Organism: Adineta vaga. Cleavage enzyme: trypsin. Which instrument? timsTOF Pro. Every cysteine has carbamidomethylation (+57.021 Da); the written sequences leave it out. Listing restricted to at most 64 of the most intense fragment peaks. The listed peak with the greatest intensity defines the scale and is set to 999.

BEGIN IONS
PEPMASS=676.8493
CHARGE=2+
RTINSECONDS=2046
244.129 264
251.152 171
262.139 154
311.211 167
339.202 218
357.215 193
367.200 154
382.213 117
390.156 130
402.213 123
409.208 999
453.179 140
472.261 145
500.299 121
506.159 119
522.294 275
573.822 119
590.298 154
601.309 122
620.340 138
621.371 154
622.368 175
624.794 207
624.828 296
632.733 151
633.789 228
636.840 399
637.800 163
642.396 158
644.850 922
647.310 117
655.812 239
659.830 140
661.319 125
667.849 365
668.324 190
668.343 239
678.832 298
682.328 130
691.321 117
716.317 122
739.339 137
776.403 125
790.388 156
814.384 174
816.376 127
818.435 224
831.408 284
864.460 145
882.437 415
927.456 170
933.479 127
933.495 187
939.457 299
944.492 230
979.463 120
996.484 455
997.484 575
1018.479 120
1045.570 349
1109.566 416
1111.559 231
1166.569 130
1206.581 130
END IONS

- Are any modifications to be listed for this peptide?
  Yes. To report: oxidation on M6.

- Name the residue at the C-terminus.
  It is lysine (K).

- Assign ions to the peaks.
  y2+	262.139
y3+	409.208
y4+	522.294
y5+	621.371
y7+	882.437
y8+	996.484
y9+	1109.566
b2+	244.129
b3+	357.215
b7+	831.408
b8+	944.492
b10+	1206.581
y8-NH3+	979.463
y9-CH4SO+	1045.570
b3-H2O+	339.202
b7-NH3+	814.384
b8-NH3+	927.456
prec-CH4SO++	644.850
prec-H2O++	667.849
prec-NH3++	668.343

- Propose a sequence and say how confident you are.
  1. DKLNNM(+15.99)VLFDK, probability 0.99

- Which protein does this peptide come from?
  40S ribosomal protein S25 (EDS130_LOCUS22318, A0A814SCH8, Adineta ricciae), residues 37 to 47 (shared; other genes: 5).

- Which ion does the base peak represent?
  For m/z 409.208, the assignment is y3+: the last 3 residues (FDK), charge 1+.